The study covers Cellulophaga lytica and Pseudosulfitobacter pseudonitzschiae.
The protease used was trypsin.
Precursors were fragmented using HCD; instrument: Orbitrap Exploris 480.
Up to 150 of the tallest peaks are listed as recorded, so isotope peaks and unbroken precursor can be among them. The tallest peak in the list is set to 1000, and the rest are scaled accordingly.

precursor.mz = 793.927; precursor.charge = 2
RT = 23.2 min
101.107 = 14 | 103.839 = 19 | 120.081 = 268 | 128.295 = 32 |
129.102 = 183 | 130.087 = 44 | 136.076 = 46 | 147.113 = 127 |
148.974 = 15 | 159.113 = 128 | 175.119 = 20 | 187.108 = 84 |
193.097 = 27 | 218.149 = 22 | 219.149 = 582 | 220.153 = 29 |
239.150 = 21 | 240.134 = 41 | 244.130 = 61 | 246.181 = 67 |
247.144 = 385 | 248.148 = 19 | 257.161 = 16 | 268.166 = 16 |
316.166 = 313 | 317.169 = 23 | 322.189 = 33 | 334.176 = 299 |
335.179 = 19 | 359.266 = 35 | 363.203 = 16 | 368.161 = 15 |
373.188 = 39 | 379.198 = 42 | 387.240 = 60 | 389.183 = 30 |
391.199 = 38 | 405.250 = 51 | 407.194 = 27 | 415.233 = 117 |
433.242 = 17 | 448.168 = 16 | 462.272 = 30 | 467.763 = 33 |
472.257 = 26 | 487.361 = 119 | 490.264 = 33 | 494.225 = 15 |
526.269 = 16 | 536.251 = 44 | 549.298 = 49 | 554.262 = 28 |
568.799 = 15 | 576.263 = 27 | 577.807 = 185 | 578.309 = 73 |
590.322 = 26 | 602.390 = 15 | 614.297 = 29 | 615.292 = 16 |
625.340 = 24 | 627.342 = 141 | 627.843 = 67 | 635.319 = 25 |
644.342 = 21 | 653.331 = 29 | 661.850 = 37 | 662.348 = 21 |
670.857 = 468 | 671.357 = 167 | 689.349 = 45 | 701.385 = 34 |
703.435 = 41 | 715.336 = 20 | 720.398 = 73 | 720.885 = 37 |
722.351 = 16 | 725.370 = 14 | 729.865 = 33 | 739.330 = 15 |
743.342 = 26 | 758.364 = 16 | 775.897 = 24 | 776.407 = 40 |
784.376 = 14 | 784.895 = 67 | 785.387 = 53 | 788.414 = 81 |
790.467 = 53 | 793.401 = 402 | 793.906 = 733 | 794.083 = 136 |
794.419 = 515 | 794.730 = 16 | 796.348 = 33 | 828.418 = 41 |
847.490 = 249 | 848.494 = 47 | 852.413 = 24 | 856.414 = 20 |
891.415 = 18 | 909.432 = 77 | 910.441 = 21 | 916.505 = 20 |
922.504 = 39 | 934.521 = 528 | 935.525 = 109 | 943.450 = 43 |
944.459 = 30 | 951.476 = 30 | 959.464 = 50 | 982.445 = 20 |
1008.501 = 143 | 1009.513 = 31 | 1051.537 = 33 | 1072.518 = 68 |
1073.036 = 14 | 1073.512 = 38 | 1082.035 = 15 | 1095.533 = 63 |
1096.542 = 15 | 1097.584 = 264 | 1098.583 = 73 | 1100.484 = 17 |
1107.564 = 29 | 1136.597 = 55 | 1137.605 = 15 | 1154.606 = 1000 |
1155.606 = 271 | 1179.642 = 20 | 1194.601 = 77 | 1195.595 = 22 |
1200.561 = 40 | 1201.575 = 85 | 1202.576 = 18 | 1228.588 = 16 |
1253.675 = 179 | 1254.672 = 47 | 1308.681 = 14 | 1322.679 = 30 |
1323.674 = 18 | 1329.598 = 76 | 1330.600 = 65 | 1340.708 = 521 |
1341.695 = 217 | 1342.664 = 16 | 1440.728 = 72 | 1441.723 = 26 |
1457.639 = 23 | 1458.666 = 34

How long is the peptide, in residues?
Residue count: 15.

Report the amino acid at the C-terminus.
Lysine (K)

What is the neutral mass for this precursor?
Computed: 1585.839 Da. Method: (m/z − 1.00728) × 2.

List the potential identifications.
FVSVGYSGSTDKLVK, probability 0.99

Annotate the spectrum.
101.107 -> imm. K, 120.081 -> imm. F, 129.102 -> y1-H2O, 130.087 -> y1-NH3, 136.076 -> imm. Y, 147.113 -> y1, 159.113 -> int VS-CO, 187.108 -> int VS, 219.149 -> a2, 220.153 -> a2 iso1, 244.130 -> int DK, 246.181 -> y2, 247.144 -> b2, 248.148 -> b2 iso1, 316.166 -> b3-H2O, 317.169 -> b3-H2O iso1, 334.176 -> b3, 335.179 -> b3 iso1, 359.266 -> y3, 405.250 -> a4, 407.194 -> int SVGY, 415.233 -> b4-H2O, 433.242 -> b4, 462.272 -> a5, 467.763 -> y9²⁺, 472.257 -> b5-H2O, 487.361 -> y4, 490.264 -> b5, 549.298 -> y10²⁺, 568.799 -> y11-H2O²⁺, 577.807 -> y11²⁺, 578.309 -> y11²⁺ iso1, 602.390 -> y5, 627.342 -> y12²⁺, 627.843 -> y12²⁺ iso1, 635.319 -> b6-H2O, 653.331 -> b6, 661.850 -> y13-H2O²⁺, 662.348 -> y13-H2O²⁺ iso1, 670.857 -> y13²⁺, 671.357 -> y13²⁺ iso1, 703.435 -> y6, 720.398 -> y14²⁺, 722.351 -> b7-H2O, 790.467 -> y7, 847.490 -> y8, 848.494 -> y8 iso1, 916.505 -> y9-H2O, 934.521 -> y9, 935.525 -> y9 iso1, 1097.584 -> y10, 1098.583 -> y10 iso1, 1100.484 -> b11, 1136.597 -> y11-H2O, 1137.605 -> y11-H2O iso1, 1154.606 -> y11, 1155.606 -> y11 iso1, 1228.588 -> b12, 1253.675 -> y12, 1254.672 -> y12 iso1, 1340.708 -> y13, 1440.728 -> b14, 1441.723 -> b14 iso1

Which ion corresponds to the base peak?
m/z 1154.606: y11, the last 11 residues (GYSGSTDKLVK), charge 1+.

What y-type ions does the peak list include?
y1, y2, y3, y4, y5, y6, y7, y8, y9, y10, y11, y12, y13 and y14.